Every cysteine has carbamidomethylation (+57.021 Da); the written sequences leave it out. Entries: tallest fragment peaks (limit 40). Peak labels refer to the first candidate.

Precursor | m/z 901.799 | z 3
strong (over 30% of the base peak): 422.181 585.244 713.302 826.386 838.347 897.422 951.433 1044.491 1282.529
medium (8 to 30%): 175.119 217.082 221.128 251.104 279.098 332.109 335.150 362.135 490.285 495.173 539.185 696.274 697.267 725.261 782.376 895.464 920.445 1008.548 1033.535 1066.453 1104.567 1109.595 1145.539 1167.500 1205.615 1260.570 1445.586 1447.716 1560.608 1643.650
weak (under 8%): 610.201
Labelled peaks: [(490.285, "y4"), (920.445, "y8"), (1033.535, "y9"), (1104.567, "y10"), (1205.615, "y11"), (1447.716, "y14"), (335.150, "b6(2+)"), (782.376, "b7"), (895.464, "b8"), (1008.548, "b9"), (1109.595, "b10")]
Suggested sequence: NERPDGILLTFGGQTALNCGVELTK
Confidence: 0.90
Alternative assignments: nothing close
Mods: only the fixed ones
Chemical formula: C116H191N33O39S
Monoisotopic mass: 2702.3698 Da
Intensity explained: 16%
Species: Rattus norvegicus
Precursor neutral mass: 2702.375 Da
Order not fixed by the main ion series: N1-G6, G12-Q14, N18-V21, E22-K25

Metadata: Organism(s): Rattus norvegicus. Experimental condition: strain: Sprague-Dawley; material: liver; treatment: disulfiram; dose: 100 mg/kg body weight; medium: standard diet; time: 12 weeks. Enzyme: trypsin. Precursors were fragmented using HCD; instrument: Q Exactive.